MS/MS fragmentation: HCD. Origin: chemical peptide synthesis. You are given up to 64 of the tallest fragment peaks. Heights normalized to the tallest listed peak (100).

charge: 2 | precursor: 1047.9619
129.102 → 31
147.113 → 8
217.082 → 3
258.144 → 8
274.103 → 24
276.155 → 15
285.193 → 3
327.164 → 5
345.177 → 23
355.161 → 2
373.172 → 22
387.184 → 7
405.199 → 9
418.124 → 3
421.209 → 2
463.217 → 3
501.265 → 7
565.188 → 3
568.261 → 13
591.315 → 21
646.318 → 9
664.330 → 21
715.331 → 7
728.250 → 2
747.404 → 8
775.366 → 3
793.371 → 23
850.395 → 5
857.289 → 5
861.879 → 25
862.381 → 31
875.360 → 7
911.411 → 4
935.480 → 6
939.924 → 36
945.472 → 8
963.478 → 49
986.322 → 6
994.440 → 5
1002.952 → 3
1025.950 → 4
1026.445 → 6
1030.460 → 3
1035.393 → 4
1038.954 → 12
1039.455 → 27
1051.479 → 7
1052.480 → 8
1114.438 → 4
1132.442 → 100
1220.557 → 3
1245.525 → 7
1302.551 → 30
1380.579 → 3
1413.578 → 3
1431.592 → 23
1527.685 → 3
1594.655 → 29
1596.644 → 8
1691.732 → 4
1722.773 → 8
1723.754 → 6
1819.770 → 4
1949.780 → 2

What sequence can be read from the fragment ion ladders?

A precursor at m/z 1047.9619 with charge 2+ means a neutral mass of 2093.909 Da.

y series from the C-terminal end, starting value H2O + H+ (19.018):
y1 147.113: +128.095 = K
y2 276.155: +129.042 = E
y3 405.199: +129.044 = E
y4 568.261: +163.062 = Y
y5 715.331: +147.070 = F
y6 875.360: +160.029 = C(+57.02)
y7 1035.393: +160.033 = C(+57.02)
y8 1132.442: +97.049 = P
y9 1245.525: +113.083 = L/I
y10 1302.551: +57.026 = G
y11 1431.592: +129.041 = E
y12 1594.655: +163.063 = Y
Interval from the last y ion to the full peptide (MH+): 500.26 = an unassigned stretch

b-ion series, N-terminus onward, starting at 1.007 (a proton):
b2 217.082: +216.075 = a gap (could be D + T, or E + S, in either order)
b3 274.103: +57.021 = G
b4 373.172: +99.069 = V
b5 501.265: +128.093 = K
b6 664.330: +163.065 = Y
b7 793.371: +129.041 = E
b8 850.395: +57.024 = G
b9 963.478: +113.083 = L/I
b11 1220.557: +257.079 = a gap (could be C(+57.02) + P, in either order)
b12 1380.579: +160.022 = C(+57.02)
b(n) 1819.770: +439.191 = an unassigned stretch
MH+ minus water minus the last b ion: 257.14 = a gap (could be A + W, or E + K, or R + T, in either order)

Partial sequence: <216.075>GVKYEGLPC(+57.02)C(+57.02)FYEEK. Mass does not tell L from I, so L stands for either.

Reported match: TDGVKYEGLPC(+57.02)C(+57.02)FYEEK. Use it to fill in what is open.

216.075: TD, 216.075 by calculation
The peptide's calculated mass is 2093.907 Da.

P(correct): 0.99
Peak identities: y8 at 1132.442, b9 at 963.478, y15++ at 939.924, y1-H2O at 129.102, y13++ isotope at 862.381, y10 at 1302.551, y12 at 1594.655, precursor-NH3++ at 1039.455, y13++ at 861.879, b3 at 274.103, y11 at 1431.592, b7 at 793.371, a4 at 345.177, b4 at 373.172, b6 at 664.330, y2 at 276.155, y4 at 568.261, precursor-H2O++ at 1038.954, b6-H2O at 646.318, y3 at 405.199, b9-H2O at 945.472, y2-H2O at 258.144, y1 at 147.113, y9 at 1245.525, y3-H2O at 387.184, b5 at 501.265, y5 at 715.331, y6 at 875.360, a9 at 935.480, b8 at 850.395, y7 at 1035.393, b15 at 1819.770, y14++ at 911.411, y8-H2O at 1114.438, int(PC(+57.02)C(+57.02)) at 418.124, b11 at 1220.557, y11-H2O at 1413.578, b2 at 217.082, int(YEGL) at 463.217, int(PC(+57.02)C(+57.02)F) at 565.188, b12 at 1380.579, int(GVK) at 285.193, b7-H2O at 775.366, int(PC(+57.02)C(+57.02)FY) at 728.250, b4-H2O at 355.161, int(KYE) at 421.209